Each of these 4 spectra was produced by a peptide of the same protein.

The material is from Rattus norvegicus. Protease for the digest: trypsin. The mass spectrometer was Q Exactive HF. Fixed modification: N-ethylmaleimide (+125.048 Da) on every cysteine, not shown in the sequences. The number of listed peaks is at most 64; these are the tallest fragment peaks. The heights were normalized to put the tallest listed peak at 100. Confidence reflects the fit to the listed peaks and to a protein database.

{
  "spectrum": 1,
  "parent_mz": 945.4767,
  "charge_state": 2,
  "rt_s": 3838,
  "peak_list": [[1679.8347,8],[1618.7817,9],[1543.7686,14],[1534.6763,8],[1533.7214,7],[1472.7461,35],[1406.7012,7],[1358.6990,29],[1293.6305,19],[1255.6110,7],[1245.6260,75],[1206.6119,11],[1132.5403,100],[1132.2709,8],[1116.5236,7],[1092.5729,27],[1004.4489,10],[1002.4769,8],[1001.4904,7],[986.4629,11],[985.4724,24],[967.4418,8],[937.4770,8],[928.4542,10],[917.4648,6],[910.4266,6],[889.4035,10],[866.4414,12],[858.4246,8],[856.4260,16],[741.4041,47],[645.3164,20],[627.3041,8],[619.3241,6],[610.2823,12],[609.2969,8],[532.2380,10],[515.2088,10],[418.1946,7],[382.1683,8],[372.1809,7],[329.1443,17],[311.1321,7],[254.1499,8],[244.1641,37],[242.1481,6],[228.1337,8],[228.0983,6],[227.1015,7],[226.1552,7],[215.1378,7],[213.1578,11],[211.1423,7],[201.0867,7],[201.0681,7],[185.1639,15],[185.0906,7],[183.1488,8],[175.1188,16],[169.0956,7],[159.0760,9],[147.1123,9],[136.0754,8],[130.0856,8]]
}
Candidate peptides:
1) ASSTANLIFEDCRIPK [high]
Assigned peaks:
1132.54	y8
1245.63	y9
741.40	y5
244.16	y2
1472.75	y11
1358.70	y10
985.47	y7
645.32	b7
329.14	b4-H2O
856.43	y6
1543.77	y12
866.44	y14(2+)
515.21	b6-NH3
532.24	b6
147.11	y1
159.08	b2
183.15	IP-CO internal
228.13	NL internal
627.30	b7-H2O
130.09	y1-NH3
226.16	y2-H2O
418.19	b5
211.14	IP internal
228.10	b3-H2O

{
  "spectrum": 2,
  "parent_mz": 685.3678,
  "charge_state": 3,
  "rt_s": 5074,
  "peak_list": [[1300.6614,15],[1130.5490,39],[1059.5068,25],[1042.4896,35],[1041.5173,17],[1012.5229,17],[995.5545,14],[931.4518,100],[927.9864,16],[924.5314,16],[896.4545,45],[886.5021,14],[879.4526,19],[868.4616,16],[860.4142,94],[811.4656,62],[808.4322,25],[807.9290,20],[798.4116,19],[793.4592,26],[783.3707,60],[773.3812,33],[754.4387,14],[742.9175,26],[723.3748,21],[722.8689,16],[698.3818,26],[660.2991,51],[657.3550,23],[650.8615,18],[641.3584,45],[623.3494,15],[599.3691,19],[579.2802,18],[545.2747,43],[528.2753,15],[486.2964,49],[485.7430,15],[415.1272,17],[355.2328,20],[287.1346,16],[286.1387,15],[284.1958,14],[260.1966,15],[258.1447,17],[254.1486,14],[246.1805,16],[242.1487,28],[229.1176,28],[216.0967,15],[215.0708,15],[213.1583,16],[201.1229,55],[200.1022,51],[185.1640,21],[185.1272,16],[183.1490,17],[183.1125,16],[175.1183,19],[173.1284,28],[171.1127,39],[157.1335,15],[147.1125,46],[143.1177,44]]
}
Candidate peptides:
1) IGIASQALGIAQASLDCAVK [high]
Assigned peaks:
931.45	y8
860.41	y7
811.47	b9
201.12	SL internal
660.30	y5
200.10	QA internal
147.11	y1
641.36	b7
143.12	a2
545.27	y4
171.11	b2
1130.55	y10
1042.49	y9-NH3
773.38	y6
242.15	GIA internal
229.12	LD internal
173.13	SL-CO internal
793.46	b9-H2O
1059.51	y9
355.23	b4
798.41	y15-NH3(2+)
415.13	DCA internal
185.13	IA internal
183.11	SL-H2O internal
246.18	y2
287.13	ASQ internal
623.35	b7-H2O
1300.66	y12
157.13	IA-CO internal
216.10	SQ internal
754.44	b8
284.20	b3

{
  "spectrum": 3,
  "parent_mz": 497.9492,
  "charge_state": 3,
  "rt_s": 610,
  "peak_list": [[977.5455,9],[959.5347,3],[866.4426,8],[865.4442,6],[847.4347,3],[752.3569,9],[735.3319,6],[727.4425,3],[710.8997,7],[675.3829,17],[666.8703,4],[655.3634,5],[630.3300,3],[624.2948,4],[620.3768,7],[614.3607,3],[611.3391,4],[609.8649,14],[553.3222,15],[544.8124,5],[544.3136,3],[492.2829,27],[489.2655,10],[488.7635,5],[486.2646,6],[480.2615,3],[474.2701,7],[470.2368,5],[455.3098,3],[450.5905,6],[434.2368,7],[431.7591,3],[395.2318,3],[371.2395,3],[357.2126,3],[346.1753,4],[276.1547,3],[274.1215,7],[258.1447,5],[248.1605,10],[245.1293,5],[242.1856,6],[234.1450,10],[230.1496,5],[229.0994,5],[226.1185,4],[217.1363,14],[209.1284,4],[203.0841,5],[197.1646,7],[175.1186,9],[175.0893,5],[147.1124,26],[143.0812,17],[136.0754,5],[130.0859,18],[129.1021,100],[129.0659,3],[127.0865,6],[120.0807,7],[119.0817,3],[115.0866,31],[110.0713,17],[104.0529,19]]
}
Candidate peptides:
1) AAMLKDNKKPFTK [high]
Assigned peaks:
129.10	y1-H2O
115.09	a2
492.28	y4
147.11	y1
104.05	imm M
130.09	y1-NH3
143.08	b2
675.38	y11(2+)
553.32	y9(2+)
609.86	y10(2+)
248.16	y2
977.55	y8
120.08	imm F
620.38	y5
710.90	y12(2+)
474.27	y4-H2O
274.12	b3
450.59	y11(3+)
486.26	KDNK internal
245.13	PF internal
544.81	y9-NH3(2+)
203.08	AM internal
175.09	AM-CO internal
230.15	y2-H2O
666.87	y11-NH3(2+)
346.18	PFT internal
480.26	y8-H2O(2+)
357.21	LKD internal
959.53	y8-H2O
431.76	y7(2+)
630.33	b6
371.24	NKK internal
395.23	y3
544.31	y9-H2O(2+)
Likely co-fragmented peptide: KIQNSFEK [z=2] - b2 242.19, y2 276.15, y5 624.29, y6 752.36, b7 847.43, y7 865.44

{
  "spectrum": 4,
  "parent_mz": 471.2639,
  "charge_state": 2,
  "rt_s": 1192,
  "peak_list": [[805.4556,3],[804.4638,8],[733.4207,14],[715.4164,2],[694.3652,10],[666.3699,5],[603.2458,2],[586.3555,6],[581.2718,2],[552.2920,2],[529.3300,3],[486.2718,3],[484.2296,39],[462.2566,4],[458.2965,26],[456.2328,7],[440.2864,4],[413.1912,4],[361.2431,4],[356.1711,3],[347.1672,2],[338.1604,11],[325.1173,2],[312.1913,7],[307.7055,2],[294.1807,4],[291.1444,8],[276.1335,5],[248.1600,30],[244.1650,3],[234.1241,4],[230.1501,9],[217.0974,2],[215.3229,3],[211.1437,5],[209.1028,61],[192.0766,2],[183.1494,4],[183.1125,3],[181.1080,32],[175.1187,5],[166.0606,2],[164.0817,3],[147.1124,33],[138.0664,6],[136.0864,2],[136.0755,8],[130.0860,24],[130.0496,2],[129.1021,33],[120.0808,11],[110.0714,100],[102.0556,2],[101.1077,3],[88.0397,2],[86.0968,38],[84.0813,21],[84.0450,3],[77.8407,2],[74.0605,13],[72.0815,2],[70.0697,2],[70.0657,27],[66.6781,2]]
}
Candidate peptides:
1) HAFGAPLTK [high]
Assigned peaks:
110.07	imm H
209.10	b2
484.23	b5
86.10	imm L/I
129.10	y1-H2O
147.11	y1
181.11	a2
248.16	y2
70.07	imm P
458.30	y4
130.09	y1-NH3
84.08	imm K-NH3
733.42	y7
74.06	imm T
338.16	b3-H2O
120.08	imm F
694.37	b7
230.15	y2-H2O
291.14	b6(2+)
804.46	y8
312.19	PLT internal
456.23	a5
586.36	y6
211.14	PL internal
666.37	a7
276.13	AFG internal
294.18	PLT-H2O internal
462.26	precursor-H2O(2+)
413.19	b4
361.24	y3
183.15	PL-CO internal
440.29	y4-H2O
356.17	b3
529.33	y5
101.11	imm K
715.42	y7-H2O

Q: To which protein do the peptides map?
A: Short-chain specific acyl-CoA dehydrogenase, mitochondrial (Acads, P15651).

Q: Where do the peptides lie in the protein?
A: ASSTANLIFEDCRIPK (235-250), IGIASQALGIAQASLDCAVK (273-292), HAFGAPLTK (298-306), AAMLKDNKKPFTK (331-343).

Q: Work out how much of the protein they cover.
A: 14% coverage, from 58 of 412 residues.